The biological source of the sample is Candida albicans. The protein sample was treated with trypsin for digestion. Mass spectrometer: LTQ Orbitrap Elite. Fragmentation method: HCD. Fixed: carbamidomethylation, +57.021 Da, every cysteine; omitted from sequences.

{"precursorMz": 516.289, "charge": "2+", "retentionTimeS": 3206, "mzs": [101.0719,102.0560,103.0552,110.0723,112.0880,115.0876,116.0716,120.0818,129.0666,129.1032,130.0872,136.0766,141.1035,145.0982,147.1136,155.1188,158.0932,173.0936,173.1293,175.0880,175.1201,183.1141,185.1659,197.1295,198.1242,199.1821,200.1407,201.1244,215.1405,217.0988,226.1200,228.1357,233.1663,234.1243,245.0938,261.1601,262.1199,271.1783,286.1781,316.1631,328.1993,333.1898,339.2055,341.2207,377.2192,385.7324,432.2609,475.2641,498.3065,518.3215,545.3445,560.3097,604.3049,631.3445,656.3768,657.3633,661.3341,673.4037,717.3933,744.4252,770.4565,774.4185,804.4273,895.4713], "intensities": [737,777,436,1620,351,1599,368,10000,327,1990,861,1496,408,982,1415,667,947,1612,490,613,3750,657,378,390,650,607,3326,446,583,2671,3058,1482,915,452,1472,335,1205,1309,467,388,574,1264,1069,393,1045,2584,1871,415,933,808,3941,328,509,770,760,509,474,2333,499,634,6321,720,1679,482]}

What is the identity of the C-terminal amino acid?
R, arginine.

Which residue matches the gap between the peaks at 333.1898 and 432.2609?
The interval measures 99.0711 and matches valine (V), residue mass 99.0684.

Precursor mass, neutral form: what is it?
The neutral mass is 1030.563 Da, from (m/z − 1.00728) × 2.

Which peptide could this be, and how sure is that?
FNPQLVSAR (99%)

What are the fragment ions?
imm(Q) = 101.0719, imm(R-NH3) = 112.0880, imm(F) = 120.0818, y1-NH3 = 158.0932, y1 = 175.1201, int(PQ-CO) = 198.1242, int(PQ) = 226.1200, a2 = 234.1243, b2-NH3 = 245.0938, b2 = 262.1199, y3-NH3 = 316.1631, y6-H2O(2+) = 328.1993, y3 = 333.1898, int(PQL) = 339.2055, int(QLV) = 341.2207, y7-NH3(2+) = 377.2192, y7(2+) = 385.7324, y4 = 432.2609, y5 = 545.3445, y6-NH3 = 656.3768, y6 = 673.4037, y7 = 770.4565

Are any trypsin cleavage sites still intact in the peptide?
There are none.